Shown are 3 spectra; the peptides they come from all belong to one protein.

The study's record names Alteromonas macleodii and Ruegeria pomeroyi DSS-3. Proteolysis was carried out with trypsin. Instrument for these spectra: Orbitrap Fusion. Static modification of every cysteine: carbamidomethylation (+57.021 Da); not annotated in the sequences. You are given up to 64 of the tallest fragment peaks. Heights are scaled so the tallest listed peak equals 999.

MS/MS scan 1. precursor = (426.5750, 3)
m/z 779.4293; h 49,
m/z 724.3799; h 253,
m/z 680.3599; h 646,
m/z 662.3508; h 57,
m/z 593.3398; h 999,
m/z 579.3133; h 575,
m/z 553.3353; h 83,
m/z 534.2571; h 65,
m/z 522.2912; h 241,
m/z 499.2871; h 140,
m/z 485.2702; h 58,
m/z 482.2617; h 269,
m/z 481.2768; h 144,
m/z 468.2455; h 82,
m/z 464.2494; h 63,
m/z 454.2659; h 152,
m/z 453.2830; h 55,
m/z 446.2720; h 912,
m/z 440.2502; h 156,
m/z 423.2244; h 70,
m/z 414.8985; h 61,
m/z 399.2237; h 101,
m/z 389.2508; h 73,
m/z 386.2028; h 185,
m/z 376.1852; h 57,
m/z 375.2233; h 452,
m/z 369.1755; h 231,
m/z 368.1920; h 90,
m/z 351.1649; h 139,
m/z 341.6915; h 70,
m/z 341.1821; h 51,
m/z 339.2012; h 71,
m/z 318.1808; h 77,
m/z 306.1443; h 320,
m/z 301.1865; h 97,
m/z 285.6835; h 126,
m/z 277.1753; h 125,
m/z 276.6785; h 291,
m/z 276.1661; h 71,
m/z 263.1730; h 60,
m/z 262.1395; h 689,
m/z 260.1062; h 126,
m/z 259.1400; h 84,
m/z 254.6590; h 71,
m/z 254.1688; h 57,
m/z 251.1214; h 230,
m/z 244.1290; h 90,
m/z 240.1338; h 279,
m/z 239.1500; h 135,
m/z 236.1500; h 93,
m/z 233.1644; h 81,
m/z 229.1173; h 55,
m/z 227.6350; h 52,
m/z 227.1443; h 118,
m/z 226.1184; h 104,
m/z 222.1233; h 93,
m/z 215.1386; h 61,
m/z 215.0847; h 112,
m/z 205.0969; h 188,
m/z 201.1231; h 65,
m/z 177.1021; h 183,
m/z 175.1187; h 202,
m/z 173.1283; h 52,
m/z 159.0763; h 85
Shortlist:
  QKEIVTGFLDK [0.99]
Interpreted peaks:
262.1395,y2
680.3599,y6
579.3133,y5
375.2233,y3
306.1443,internal TGF
240.1338,b2-NH3
482.2617,b4-NH3
522.2912,y4
369.1755,b3-NH3
386.2028,b3
481.2768,b4-H2O
499.2871,b4
239.1500,b2-H2O
244.1290,y2-H2O
368.1920,b3-H2O
318.1808,internal GFL
341.6915,b6-NH3²⁺
376.1852,internal FLD
662.3508,y6-H2O
779.4293,y7

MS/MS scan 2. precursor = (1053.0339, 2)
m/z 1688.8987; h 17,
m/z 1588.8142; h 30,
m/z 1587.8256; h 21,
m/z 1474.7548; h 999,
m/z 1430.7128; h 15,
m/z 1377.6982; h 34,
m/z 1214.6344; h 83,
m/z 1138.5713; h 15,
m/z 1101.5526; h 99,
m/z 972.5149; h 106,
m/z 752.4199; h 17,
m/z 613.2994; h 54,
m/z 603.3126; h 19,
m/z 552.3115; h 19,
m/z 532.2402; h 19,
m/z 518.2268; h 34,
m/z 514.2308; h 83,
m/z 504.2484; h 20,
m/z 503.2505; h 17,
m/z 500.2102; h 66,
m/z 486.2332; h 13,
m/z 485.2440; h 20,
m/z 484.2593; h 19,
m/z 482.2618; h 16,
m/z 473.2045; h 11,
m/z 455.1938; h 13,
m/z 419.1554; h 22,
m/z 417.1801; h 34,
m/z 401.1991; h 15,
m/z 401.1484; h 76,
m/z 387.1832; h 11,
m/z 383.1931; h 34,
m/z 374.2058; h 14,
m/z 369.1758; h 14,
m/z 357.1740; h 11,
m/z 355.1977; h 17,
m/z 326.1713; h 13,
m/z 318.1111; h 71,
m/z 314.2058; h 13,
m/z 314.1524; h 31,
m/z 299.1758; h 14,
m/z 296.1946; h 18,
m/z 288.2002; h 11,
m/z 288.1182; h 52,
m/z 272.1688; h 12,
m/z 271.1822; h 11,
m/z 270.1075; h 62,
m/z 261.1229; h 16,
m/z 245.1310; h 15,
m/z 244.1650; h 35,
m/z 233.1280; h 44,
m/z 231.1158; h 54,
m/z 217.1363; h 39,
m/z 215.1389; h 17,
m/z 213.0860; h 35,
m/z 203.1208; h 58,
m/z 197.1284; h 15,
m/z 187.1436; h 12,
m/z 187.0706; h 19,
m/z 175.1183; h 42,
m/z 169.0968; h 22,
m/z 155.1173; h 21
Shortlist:
  VMGETIPYLEGYTVYTLR [0.99]
Interpreted peaks:
1474.7548,y12
972.5149,y8
1101.5526,y9
1214.6344,y10
318.1111,internal MGE
500.2102,b5-H2O
270.1075,internal GET-H2O
203.1208,a2
231.1158,b2
613.2994,b6-H2O
288.1182,internal GET
233.1280,internal PY-CO
175.1183,y1
417.1801,b4
1377.6982,y11
518.2268,b5
419.1554,internal MGET
1587.8256,y13
187.0706,internal GE
552.3115,y4
215.1389,internal TI
752.4199,y6
1688.8987,y14
503.2505,internal PYLE
261.1229,internal PY
401.1991,internal GETI
197.1284,internal TI-H2O
374.2058,internal IPY
187.1436,internal TI-CO
288.2002,y2

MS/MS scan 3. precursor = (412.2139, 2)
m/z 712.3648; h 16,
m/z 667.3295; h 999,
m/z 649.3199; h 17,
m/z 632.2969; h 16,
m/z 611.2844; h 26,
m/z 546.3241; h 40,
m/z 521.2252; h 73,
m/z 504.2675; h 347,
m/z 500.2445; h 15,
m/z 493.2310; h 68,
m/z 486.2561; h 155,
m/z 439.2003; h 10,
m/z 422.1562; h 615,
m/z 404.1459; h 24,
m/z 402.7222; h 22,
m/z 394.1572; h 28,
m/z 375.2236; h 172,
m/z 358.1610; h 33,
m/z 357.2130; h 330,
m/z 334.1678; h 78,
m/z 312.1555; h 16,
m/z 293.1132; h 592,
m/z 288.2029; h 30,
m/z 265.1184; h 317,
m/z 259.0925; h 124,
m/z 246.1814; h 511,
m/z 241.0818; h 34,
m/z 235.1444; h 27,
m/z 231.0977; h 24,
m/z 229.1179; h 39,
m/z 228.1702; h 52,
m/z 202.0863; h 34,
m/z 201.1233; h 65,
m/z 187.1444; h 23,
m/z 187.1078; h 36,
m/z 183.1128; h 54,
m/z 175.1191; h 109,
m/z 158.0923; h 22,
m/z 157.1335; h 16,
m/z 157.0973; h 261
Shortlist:
  GVYEEVK [0.99]
Interpreted peaks:
667.3295,y5
422.1562,internal YEE
293.1132,internal YE
246.1814,y2
504.2675,y4
357.2130,y3-H2O
265.1184,internal YE-CO
157.0973,b2
375.2236,y3
486.2561,y4-H2O
259.0925,internal EE
334.1678,y5²⁺
521.2252,internal VYEE
201.1233,internal EV-CO
228.1702,y2-H2O
229.1179,internal EV
241.0818,internal EE-H2O
358.1610,internal EEV
404.1459,internal YEE-H2O
231.0977,internal EE-CO
649.3199,y5-H2O

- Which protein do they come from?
  Aldehyde dehydrogenase family protein (SPO0097, Q5LWQ0, Ruegeria pomeroyi).

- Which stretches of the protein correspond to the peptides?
  VMGETIPYLEGYTVYTLR (126-143), GVYEEVK (299-305), QKEIVTGFLDK (334-344).

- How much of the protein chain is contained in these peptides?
  7% (36 of 483 residues).